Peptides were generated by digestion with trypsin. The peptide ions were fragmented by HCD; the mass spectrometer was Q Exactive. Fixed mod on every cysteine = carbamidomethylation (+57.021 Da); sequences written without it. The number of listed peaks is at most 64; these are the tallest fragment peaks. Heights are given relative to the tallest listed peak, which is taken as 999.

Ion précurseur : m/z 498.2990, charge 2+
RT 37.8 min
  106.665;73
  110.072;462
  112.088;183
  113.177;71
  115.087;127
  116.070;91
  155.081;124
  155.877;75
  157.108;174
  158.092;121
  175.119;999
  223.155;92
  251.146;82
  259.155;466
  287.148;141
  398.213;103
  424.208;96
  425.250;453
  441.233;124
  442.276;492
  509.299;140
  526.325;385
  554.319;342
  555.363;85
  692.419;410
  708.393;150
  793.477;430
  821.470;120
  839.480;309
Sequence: RFHLPGIR
Estimated probability: 99%
Not ruled out: nothing close
Mods: none; Elemental formula: C46H74N16O9; Monoisotopic mass: 994.5825 Da; Precursor error: +1.0 ppm; Measured neutral mass: 994.583 Da
Annotation:
  106.665;73 <?>
  110.072;462 <H immonium>
  112.088;183 <R-NH3 immonium>
  113.177;71 <?>
  115.087;127 <?>
  116.070;91 <?>
  155.081;124 <internal PG>
  155.877;75 <?>
  157.108;174 <y1-H2O>
  158.092;121 <y1-NH3>
  175.119;999 <y1>
  223.155;92 <?>
  251.146;82 <?>
  259.155;466 <?>
  287.148;141 <b2-NH3>
  398.213;103 <?>
  424.208;96 <b3-NH3>
  425.250;453 <y4-NH3>
  441.233;124 <b3>
  442.276;492 <y4>
  509.299;140 <?>
  526.325;385 <a4>
  554.319;342 <b4>
  555.363;85 <y5>
  692.419;410 <y6>
  708.393;150 <b6>
  793.477;430 <a7>
  821.470;120 <b7>
  839.480;309 <y7>